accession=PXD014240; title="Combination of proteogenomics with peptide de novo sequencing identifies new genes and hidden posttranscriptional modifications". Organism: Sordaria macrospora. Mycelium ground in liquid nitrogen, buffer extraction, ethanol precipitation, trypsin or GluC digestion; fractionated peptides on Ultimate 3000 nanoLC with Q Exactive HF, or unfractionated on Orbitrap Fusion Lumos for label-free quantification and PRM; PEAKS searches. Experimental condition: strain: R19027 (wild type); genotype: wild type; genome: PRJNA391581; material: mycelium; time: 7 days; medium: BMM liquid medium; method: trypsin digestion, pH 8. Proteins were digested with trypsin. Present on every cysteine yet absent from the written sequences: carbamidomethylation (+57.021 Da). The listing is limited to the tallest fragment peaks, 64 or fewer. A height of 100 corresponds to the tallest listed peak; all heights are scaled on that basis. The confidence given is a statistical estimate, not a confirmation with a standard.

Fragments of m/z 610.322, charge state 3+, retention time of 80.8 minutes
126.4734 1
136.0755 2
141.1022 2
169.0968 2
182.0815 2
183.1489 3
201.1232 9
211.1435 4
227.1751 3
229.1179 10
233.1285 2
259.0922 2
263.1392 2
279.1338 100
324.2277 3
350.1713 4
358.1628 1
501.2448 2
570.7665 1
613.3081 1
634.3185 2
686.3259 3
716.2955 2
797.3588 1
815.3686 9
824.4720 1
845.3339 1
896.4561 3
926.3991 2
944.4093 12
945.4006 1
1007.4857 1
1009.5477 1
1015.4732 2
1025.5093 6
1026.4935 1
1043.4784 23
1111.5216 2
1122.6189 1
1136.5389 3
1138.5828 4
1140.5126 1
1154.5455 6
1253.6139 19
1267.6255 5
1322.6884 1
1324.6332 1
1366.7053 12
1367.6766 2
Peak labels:
mz,ion
182.0815,y1
279.1338,y2
350.1713,y3
229.1179,b2
358.1628,b3
944.4093,b8
1043.4784,b9
570.7665,b10++
1253.6139,b11
1366.7053,b12
926.3991,b8-H2O
201.1232,a2
141.1022,int(AP-CO)
169.0968,int(AP)
183.1489,int(PL-CO)
211.1435,int(PL)
227.1751,int(LL)
259.0922,int(EE)
324.2277,int(PLL)
501.2448,int(TYHV)
136.0755,Y immonium
Interpretation: VEEGQTYHVPLLLAPY (0.99)
Intensity explained: 76% | Bonds covered: 10 of 15 | Species: Sordaria macrospora | Neutral mass: 1827.944 Da | Order not fixed by the main ion series: V1-E2, G4-H8